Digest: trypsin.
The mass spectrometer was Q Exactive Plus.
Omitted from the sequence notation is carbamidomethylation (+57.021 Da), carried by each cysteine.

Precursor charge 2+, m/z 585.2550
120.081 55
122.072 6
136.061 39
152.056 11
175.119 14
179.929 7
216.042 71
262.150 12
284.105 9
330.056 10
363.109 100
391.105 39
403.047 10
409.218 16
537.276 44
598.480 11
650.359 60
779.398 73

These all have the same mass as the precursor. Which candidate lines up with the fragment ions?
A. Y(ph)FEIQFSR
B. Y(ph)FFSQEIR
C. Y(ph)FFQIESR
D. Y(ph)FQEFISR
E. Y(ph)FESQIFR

Option A: Y(ph)FEIQFSR. Series b and y, matched ions: 7 for A, 3 for B, 4 for C, 4 for D and 4 for E.

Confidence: very strong, 99%
Identified fragments:
175.12  y1
262.15  y2
409.22  y3
537.28  y4
650.36  y5
779.40  y6
391.11  b2
216.04  a1
363.11  a2
120.08  immonium F